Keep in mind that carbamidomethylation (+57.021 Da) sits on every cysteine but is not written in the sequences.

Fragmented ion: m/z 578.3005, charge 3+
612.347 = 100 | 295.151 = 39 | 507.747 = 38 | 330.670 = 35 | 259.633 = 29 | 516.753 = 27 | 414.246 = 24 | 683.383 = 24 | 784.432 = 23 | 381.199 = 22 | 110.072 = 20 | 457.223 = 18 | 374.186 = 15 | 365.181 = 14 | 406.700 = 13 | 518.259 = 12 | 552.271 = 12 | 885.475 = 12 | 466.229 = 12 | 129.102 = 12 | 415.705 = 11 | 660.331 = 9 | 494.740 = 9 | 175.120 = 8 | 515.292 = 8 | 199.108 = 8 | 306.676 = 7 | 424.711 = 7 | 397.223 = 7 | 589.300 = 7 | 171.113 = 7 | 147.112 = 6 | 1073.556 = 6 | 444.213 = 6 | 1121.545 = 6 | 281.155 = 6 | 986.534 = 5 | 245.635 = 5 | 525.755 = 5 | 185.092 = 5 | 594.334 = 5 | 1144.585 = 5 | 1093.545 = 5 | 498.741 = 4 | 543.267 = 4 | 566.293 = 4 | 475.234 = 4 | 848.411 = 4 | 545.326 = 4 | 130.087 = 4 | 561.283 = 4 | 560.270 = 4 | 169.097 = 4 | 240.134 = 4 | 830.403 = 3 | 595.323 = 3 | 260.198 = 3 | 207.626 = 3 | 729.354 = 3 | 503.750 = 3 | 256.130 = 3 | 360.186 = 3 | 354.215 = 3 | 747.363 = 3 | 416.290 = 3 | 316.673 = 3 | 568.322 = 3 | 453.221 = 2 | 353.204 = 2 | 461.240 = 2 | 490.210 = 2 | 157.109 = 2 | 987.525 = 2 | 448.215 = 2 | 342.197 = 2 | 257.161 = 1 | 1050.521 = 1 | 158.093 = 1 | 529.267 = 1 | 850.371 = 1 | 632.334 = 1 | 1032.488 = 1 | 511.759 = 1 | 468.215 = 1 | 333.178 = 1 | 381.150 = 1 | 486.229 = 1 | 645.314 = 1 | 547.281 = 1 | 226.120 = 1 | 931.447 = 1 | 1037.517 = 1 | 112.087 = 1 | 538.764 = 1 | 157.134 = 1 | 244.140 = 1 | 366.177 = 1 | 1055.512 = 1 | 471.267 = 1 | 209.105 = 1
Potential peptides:
1. RSHHAASTTTAPTPAAR (confidence 0.99)
PTMs: none; Calculated monoisotopic mass: 1731.8765 Da; Mass error: +1.8 ppm; Share of listed intensity explained: 75%; Cleavages seen: 13 of 16; Protein match: E3 ubiquitin-protein ligase HUWE1 (HUWE1, Q7Z6Z7); Position in protein: 1083-1099; Precursor neutral mass: 1731.880 Da; Order taken from the database: R1-S2, P14-A16
Annotated peaks:
mz,ion
110.072,Imm-H
112.087,Imm-R-NH3
157.109,y1-H2O
158.093,y1-NH3
169.097,internal AP
171.113,internal PT-CO
175.120,y1
199.108,internal PT
207.626,y4++
209.105,internal HA
240.134,internal PAA
244.140,b2
259.633,b4++
295.151,b5++
306.676,y6++
330.670,b6++
342.197,y7++
353.204,a3
365.181,b7-H2O++
374.186,b7++
381.199,b3
397.223,y4-NH3
414.246,y4
415.705,b8-H2O++
424.711,b8++
466.229,b9-H2O++
475.234,b9++
515.292,y5
516.753,b10-H2O++
518.259,b4
525.755,b10++
552.271,b11-H2O++
561.283,b11++
589.300,b5
594.334,y6-H2O
595.323,y6-NH3
612.347,y6
632.334,a6
660.331,b6
683.383,y7
729.354,b7-H2O
747.363,b7
784.432,y8
830.403,b8-H2O
848.411,b8
885.475,y9
931.447,b9-H2O
986.534,y10
1032.488,b10-H2O
1073.556,y11
1093.545,a11
1121.545,b11
1144.585,y12

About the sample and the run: Material from Homo sapiens was analysed. Recorded for this sample: material: cell line; strain: SKOV3IP1. Digestion enzyme: trypsin. Ions fragmented via HCD.